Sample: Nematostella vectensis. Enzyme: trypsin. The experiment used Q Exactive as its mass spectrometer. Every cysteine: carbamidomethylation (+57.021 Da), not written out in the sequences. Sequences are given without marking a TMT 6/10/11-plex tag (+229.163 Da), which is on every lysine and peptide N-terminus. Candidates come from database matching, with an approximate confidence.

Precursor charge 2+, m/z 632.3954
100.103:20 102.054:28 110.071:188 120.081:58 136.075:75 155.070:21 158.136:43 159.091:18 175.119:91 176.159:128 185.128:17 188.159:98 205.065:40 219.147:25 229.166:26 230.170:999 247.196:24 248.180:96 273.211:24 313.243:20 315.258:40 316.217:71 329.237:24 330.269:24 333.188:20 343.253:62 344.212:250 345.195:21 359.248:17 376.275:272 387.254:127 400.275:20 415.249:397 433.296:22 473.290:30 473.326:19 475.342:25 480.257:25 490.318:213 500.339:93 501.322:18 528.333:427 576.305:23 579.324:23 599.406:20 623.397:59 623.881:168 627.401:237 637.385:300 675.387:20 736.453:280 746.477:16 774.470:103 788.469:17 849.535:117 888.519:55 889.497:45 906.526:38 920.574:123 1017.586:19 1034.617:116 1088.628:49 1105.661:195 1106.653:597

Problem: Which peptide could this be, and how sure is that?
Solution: NAIVFNK [confident]

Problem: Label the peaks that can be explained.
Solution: y1 376.275, y2 490.318, y3 637.385, y4 736.453, y5 849.535, y6 920.574, b1 344.212, b2 415.249, b3 528.333, b4 627.401, b5 774.470, b6 888.519, y1-NH3 359.248, y2-NH3 473.290, a1 316.217, a2 387.254, a3 500.339, a4 599.406, a5 746.477, precursor-NH3++ 623.881, AI internal 185.128, Imm-F 120.081, tag ion 230.170

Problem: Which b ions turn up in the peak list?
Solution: b1, b2, b3, b4, b5 and b6.

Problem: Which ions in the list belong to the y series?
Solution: y1, y2, y3, y4, y5 and y6.

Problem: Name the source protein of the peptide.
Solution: Pre-mRNA-processing factor 19 (NEMVEDRAFT_v1g199033, A7RLW2), residues 248 to 254.